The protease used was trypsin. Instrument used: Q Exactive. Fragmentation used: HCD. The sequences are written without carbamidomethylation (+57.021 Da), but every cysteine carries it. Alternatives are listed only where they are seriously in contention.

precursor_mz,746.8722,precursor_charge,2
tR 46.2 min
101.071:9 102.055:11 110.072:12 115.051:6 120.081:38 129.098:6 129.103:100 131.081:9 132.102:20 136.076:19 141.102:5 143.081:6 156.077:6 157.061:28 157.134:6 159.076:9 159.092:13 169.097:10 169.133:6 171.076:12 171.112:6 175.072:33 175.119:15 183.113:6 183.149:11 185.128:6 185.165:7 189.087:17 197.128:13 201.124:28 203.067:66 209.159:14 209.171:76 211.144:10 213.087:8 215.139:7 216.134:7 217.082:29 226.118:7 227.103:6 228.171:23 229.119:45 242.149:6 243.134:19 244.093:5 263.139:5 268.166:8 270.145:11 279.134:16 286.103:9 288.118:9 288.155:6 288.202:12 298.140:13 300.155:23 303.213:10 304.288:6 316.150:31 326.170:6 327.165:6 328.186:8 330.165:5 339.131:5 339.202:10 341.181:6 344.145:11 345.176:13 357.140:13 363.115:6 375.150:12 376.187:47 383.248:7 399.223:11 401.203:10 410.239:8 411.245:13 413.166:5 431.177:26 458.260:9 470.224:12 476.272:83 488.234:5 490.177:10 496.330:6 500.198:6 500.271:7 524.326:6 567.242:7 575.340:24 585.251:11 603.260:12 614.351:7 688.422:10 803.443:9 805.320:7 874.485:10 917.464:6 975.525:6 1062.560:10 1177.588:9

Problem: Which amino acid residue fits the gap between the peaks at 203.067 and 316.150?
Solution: The two peaks differ by 113.083; this matches leucine or isoleucine (L/I), residue mass 113.084.

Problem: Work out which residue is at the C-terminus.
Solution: The residue is leucine or isoleucine (L/I).

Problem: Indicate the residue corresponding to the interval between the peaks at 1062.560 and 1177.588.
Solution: The gap is 115.028, which matches aspartate (D), residue mass 115.027.

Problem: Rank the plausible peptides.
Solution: SDLDSTADLVKSEL
Certainty: confident

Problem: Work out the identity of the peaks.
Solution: 102.055 imm(E) | 132.102 y1 | 175.072 a2 | 203.067 b2 | 243.134 y2-H2O | 288.118 TAD internal | 288.155 a3 | 298.140 b3-H2O | 300.155 ADL internal | 316.150 b3 | 327.165 KSE-H2O internal | 328.186 DLV internal | 330.165 y3-H2O | 344.145 DLD internal | 345.176 KSE internal | 375.150 DSTA internal | 399.223 ADLV internal | 401.203 TADL internal | 413.166 b4-H2O | 431.177 b4 | 458.260 y4-H2O | 476.272 y4 | 500.198 b5-H2O | 575.340 y5 | 688.422 y6 | 803.443 y7 | 805.320 b8 | 874.485 y8 | 975.525 y9 | 1062.560 y10 | 1177.588 y11

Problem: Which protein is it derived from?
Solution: Peptidyl-prolyl cis-trans isomerase (BOX15_Mlig012324g1, A0A267GXI0), residues 225 to 238.

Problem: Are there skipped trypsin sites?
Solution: It contains 1, located after K11.

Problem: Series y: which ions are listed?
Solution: y1, y4, y5, y6, y7, y8, y9, y10 and y11.